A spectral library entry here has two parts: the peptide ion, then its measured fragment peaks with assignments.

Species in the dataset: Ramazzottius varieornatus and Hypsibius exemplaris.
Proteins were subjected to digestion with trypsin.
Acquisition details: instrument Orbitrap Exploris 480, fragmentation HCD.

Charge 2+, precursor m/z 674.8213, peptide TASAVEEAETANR
[
145.097 ... 0.27 <a2>
151.193 ... 0.02
159.076 ... 0.05 <internal AS>
173.092 ... 0.29 <b2>
175.118 ... 0.05 <y1>
201.124 ... 0.03 <internal VE-28>
213.123 ... 0.03
229.118 ... 0.06 <internal VE>
240.134 ... 0.02 <internal SAV-18>
242.113 ... 0.13 <b3-18>
258.146 ... 0.06 <internal SAV>
260.124 ... 0.13 <b3>
285.155 ... 0.05
289.164 ... 0.03 <y2>
313.151 ... 0.29 <b4-18>
329.182 ... 0.02 <internal ASAV>
331.161 ... 0.13 <b4>
341.178 ... 0.02
360.202 ... 0.05 <y3>
385.207 ... 0.03
394.206 ... 0.02
402.235 ... 0.06 <a5>
412.218 ... 0.07 <b5-18>
430.231 ... 0.08 <b5>
461.247 ... 0.14 <y4>
541.265 ... 0.02 <b6-18>
590.289 ... 0.15 <y5>
661.326 ... 0.28 <y6>
772.362 ... 0.03 <y7-18>
790.368 ... 0.43 <y7>
901.406 ... 0.09 <y8-18>
902.395 ... 0.05 <y8-17>
919.412 ... 1.00 <y8>
1018.481 ... 0.44 <y9>
1089.514 ... 0.16 <y10>
1158.527 ... 0.02 <y11-18>
1176.551 ... 0.30 <y11>
]
Posterior probability: 99%

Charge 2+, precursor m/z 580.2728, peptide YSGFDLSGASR
[
126.615 ... 0.14
132.370 ... 0.14
136.076 ... 1.00 <immonium Y>
157.134 ... 0.81
175.119 ... 0.18 <y1>
185.129 ... 0.32
223.108 ... 0.37 <a2>
229.118 ... 0.17 <internal DL>
290.113 ... 0.26 <b3-18>
300.156 ... 0.34
390.212 ... 0.27 <y4>
477.239 ... 0.40 <y5>
533.268 ... 0.25
590.326 ... 0.23 <y6>
648.296 ... 0.66
705.354 ... 0.40 <y7>
747.370 ... 0.67
852.415 ... 0.23 <y8>
860.454 ... 0.18
909.443 ... 0.83 <y9>
975.484 ... 0.85
996.469 ... 0.45 <y10>
1168.871 ... 0.15
1188.285 ... 0.15
]
Posterior probability: 99%